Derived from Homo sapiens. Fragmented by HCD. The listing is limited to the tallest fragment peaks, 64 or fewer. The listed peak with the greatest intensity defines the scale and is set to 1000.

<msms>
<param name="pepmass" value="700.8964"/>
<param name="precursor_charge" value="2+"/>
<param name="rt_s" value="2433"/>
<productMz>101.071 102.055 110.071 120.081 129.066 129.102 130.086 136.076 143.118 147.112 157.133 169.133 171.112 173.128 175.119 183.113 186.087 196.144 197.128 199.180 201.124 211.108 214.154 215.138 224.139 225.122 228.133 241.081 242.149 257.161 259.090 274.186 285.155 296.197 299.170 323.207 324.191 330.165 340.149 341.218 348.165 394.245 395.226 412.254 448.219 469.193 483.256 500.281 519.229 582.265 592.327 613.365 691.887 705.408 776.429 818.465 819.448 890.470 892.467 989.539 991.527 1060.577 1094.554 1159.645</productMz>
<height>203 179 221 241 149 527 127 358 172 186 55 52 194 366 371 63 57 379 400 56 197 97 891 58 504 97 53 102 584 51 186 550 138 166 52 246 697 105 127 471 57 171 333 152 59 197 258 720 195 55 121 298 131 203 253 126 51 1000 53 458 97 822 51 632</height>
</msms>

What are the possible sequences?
{"QLVAVNYIPEVR": 0.99}

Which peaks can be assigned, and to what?
* 890.470 = y7
* 214.154 = a2
* 1060.577 = y9
* 500.281 = y4
* 324.191 = b3-NH3
* 1159.645 = y10
* 242.149 = b2
* 274.186 = y2
* 224.139 = b2-H2O
* 341.218 = b3
* 989.539 = y8
* 175.119 = y1
* 136.076 = imm Y
* 395.226 = b4-NH3
* 613.365 = y5
* 483.256 = y4-NH3
* 776.429 = y6
* 323.207 = b3-H2O
* 101.071 = a1
* 171.112 = internal VA
* 102.055 = imm E
* 143.118 = internal VA-CO
* 394.245 = b4-H2O
* 412.254 = b4
* 285.155 = internal AVN
* 691.887 = p-H2O²⁺
* 225.122 = b2-NH3
* 448.219 = internal AVNY
* 257.161 = y2-NH3

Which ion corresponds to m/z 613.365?
The identity of the m/z 613.365 peak is y5: the last 5 residues (IPEVR), charge 1+.

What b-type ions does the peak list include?
b2, b3 and b4.